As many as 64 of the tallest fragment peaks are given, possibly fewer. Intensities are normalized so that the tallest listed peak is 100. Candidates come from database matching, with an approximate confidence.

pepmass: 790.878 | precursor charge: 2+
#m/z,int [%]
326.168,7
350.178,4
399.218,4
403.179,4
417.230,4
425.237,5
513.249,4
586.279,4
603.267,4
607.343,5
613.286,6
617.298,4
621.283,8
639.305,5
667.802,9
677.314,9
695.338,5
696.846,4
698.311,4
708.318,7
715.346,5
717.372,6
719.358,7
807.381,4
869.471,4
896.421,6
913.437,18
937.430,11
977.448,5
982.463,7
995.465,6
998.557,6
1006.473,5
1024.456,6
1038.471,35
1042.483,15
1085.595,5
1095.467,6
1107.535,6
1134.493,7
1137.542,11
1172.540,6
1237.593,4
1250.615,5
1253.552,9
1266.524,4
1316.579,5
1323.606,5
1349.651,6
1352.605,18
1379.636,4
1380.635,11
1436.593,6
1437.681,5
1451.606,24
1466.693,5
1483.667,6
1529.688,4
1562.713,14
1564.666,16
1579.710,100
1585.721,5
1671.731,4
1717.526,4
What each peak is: y6 at 621.283 | y7 at 708.318 | y9 at 937.430 | y10 at 1038.471 | y11 at 1137.542 | y12 at 1323.606 | y13 at 1380.635 | b13 at 1352.605 | y6-H2O at 603.267
ID: SIGWVTTQSPESGIP, carrying a sodium ion in place of a proton (+21.982 Da) at an undetermined site
Estimated confidence: 0.90
Neutral mass: 1579.741 Da

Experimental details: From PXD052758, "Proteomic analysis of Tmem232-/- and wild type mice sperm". Sample origin: Mus musculus. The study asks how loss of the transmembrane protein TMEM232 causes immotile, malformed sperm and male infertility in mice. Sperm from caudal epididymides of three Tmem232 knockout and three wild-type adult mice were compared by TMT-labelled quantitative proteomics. Sample conditions: material: sperm from caudal epididymis; time: 8 weeks old; multiplexed genotypes: Tmem232 knockout and wild type. Digest: trypsin. Instrument for these spectra: timsTOF Pro. Fragments with a clear isotope pattern were recalculated as singly charged ions.